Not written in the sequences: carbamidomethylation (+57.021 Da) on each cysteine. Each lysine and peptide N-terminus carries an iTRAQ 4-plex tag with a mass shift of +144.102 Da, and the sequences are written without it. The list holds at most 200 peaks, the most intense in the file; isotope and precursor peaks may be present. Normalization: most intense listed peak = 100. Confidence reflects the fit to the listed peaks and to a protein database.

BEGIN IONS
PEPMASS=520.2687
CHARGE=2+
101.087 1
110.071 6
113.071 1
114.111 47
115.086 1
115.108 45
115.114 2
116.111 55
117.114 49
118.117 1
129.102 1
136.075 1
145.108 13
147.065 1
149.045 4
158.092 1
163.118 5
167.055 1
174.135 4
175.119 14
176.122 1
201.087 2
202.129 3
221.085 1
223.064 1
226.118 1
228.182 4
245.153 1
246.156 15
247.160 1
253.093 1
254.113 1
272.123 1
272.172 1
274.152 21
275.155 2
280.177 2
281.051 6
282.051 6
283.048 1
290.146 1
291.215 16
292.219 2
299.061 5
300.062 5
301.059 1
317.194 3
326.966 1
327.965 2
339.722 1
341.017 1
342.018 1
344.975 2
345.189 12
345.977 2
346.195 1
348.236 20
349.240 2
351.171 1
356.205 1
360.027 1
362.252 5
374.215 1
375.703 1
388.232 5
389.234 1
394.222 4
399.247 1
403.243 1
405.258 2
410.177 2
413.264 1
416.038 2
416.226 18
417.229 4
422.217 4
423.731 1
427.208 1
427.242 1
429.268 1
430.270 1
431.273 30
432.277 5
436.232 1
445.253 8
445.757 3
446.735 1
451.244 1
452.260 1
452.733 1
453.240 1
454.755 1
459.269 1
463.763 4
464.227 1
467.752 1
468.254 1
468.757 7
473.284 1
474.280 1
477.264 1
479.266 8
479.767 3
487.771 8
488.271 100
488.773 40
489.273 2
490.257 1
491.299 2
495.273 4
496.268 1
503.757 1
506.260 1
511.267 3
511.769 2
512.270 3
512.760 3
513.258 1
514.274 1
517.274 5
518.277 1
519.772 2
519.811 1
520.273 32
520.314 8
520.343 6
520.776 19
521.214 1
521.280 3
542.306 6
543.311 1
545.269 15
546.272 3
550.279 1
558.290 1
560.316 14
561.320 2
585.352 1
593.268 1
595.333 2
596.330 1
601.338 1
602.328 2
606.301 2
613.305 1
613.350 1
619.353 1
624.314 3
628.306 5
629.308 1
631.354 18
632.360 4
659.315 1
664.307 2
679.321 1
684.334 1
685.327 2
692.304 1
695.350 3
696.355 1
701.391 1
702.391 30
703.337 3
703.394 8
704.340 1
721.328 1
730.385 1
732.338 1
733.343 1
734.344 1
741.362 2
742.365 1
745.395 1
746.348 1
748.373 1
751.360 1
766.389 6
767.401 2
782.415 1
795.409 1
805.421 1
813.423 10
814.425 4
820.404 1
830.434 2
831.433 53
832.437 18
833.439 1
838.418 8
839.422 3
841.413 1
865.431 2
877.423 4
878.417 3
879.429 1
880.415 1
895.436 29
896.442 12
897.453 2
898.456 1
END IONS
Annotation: reporter = 114.11 | reporter = 115.11 | reporter = 115.11 | reporter = 116.11 | reporter = 117.11 | reporter M+1 = 118.12 | cleaved tag = 145.11 | a1 = 246.16 | a1 M+1 = 247.16 | int(AAE-H2O) = 254.11 | int(AAE) = 272.12 | b1 = 274.15 | b1 M+1 = 275.16 | y1 = 291.22 | y1 M+1 = 292.22 | a2 = 317.19 | b2 = 345.19 | b2 M+1 = 346.20 | y2 = 348.24 | y2 M+1 = 349.24 | a3 = 388.23 | a3 M+1 = 389.23 | b3 = 416.23 | b3 M+1 = 417.23 | y3-CH4SO = 431.27 | y3-CH4SO M+1 = 432.28 | y3-H2O = 477.26 | p-CH4SO^2 = 488.27 | p-CH4SO^2 M+1 = 488.77 | p-CH4SO^2 M+2 = 489.27 | y3 = 495.27 | p-H2O^2 = 511.27 | p-H2O^2 M+1 = 511.77 | a4 = 517.27 | a4 M+1 = 518.28 | p^2 = 520.27 | p^2 M+1 = 520.78 | p^2 M+2 = 521.28 | b4 = 545.27 | b4 M+1 = 546.27 | y4-CH4SO = 560.32 | y4-CH4SO M+1 = 561.32 | y4-H2O = 606.30 | y4 = 624.31 | b5-CH4SO = 628.31 | b5-CH4SO M+1 = 629.31 | y5-CH4SO = 631.35 | y5-CH4SO M+1 = 632.36 | a5 = 664.31 | b6-CH4SO = 685.33 | b5 = 692.30 | y5 = 695.35 | y5 M+1 = 696.36 | y6-CH4SO = 702.39 | y6-CH4SO M+1 = 703.39 | y6-H2O = 748.37 | y6 = 766.39
Top hit: EAAEM[Oxidation]GK
Reliability: almost certain, 99%
Could also be: -
PTMs: oxidation on M5
Chemical formula: C37[13C]6H74N10[15N]2O15S
Precursor error: -3.0 ppm
Bond coverage: 6 of 6
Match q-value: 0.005
Observed mass: 1038.523 Da
Order not shown by the fragments: none

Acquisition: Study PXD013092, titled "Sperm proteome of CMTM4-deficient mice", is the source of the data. Organism of origin: Mus musculus. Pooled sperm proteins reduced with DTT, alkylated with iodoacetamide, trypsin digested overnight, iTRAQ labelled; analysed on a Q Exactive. Experimental condition: material: sperm; itraq mix: Cmtm4 knockout and wild type. Cleaved with trypsin. Acquisition instrument: Q Exactive.